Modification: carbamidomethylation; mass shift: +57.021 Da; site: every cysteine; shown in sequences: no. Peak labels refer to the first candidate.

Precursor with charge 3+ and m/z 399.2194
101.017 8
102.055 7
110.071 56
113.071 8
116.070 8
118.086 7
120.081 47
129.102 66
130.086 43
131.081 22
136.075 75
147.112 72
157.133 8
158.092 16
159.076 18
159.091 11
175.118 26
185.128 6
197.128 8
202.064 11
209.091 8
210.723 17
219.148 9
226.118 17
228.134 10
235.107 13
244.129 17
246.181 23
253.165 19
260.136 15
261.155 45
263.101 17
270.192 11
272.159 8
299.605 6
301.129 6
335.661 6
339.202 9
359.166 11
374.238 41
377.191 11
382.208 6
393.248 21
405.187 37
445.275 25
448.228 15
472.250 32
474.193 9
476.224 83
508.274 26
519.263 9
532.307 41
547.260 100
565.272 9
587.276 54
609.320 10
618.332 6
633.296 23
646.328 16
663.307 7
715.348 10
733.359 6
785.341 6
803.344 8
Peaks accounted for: y1 = 147.11 | y2 = 261.16 | y2++ = 131.08 | y3 = 374.24 | y4 = 445.28 | y5 = 532.31 | b6 = 565.27 | y1-H2O = 129.10 | y1-NH3 = 130.09 | y2-NH3 = 244.13 | b4-H2O = 405.19 | b5-H2O = 476.22 | b6-H2O = 547.26 | b7-H2O = 646.33 | b8-H2O = 733.36 | a1 = 102.06 | a2 = 159.08 | int(AL-CO) = 157.13 | int(AL) = 185.13 | int(LN) = 228.13 | int(SAL) = 272.16 | Imm-H = 110.07
Putative peptide: EGVHAAVSALNK
Probability: 0.99
Calculated monoisotopic mass: 1194.6357 Da | Explained intensity: 52% | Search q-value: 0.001 | From protein: dCMP deaminase (LOC116286849, A0A6P8H1R2) | Observed mass: 1194.636 Da | Residues whose order the peaks leave open: E1-A6
Likely co-fragmented peptide: IRSDDTDFVK, charge 3, m/z 399.20; its peaks: y2 = 246.18 | b2 = 270.19 | y3 = 393.25 | b4 = 472.25 | y4 = 508.27 | b5 = 587.28 | y5 = 609.32

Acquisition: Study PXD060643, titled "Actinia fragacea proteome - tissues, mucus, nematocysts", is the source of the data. Sample from Actinia fragacea. The sample: extract: SDT buffer protein extract, trypsin digest. Protease used: trypsin. Measured on Q Exactive HF.